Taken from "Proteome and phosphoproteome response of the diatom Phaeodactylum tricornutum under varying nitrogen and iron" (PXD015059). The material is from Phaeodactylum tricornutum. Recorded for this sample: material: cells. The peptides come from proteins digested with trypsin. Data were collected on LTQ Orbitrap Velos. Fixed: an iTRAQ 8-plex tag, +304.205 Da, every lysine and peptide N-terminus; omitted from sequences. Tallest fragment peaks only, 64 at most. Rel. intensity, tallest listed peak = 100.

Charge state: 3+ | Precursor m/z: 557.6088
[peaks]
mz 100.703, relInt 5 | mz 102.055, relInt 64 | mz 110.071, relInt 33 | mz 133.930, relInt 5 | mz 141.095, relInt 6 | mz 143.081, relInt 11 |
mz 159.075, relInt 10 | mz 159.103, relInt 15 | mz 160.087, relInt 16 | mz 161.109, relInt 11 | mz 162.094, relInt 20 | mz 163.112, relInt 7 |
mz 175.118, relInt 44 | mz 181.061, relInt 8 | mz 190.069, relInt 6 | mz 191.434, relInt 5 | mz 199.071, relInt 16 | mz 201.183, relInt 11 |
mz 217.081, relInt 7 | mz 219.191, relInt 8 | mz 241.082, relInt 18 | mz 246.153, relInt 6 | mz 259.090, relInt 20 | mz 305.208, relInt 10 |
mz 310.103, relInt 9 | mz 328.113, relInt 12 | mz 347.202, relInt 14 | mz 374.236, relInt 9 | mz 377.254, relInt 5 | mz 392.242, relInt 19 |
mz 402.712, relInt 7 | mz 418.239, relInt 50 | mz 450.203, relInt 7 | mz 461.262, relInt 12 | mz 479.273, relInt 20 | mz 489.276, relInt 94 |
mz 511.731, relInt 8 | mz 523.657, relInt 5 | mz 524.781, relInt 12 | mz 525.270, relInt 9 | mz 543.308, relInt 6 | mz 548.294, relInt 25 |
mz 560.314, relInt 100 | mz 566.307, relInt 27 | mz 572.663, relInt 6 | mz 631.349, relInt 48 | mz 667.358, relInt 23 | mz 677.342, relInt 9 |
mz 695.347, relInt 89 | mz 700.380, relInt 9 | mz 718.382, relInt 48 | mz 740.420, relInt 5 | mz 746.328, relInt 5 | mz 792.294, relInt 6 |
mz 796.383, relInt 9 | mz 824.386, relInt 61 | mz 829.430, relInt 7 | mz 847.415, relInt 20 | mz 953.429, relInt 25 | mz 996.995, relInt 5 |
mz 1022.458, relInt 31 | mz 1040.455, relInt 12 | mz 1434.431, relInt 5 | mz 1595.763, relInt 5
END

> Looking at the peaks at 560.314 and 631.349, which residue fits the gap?
Observed difference: 71.035. Matching residue: alanine (A). Residue mass: 71.037.

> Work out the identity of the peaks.
y1 +R 175.118, y2 +A 246.153, y3 +T 347.202, y4 +A 418.239, y5 +A 489.276, y6 +A 560.314, y7 +A 631.349, y8 +S 718.382, y9 +E 847.415, b1 +S 392.242, b2 +S 479.273, b3 +S 566.307, b4 +E 695.347, b5 +E 824.386, b6 +E 953.429, b7 +S 1040.455, b2-H2O 461.262, b3-H2O 548.294, b4-H2O 677.342, b7-H2O 1022.458, int AA 143.081, int SA 159.075, int SE-H2O 199.071, int SE 217.081, int EE-H2O 241.082, int EE 259.090, Imm-E 102.055

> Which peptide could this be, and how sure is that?
SSSEEESAAAATAR (0.99)

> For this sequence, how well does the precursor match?
The mass error is -1.0 ppm, as the calculated m/z is 557.6093.

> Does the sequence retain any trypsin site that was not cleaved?
Missed cleavages: none.

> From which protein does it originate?
Serine incorporator (PTTT1_LOCUS37573, A0A8J9T1Q7), residues 330 to 343.

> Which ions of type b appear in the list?
b1, b2, b3, b4, b5, b6 and b7.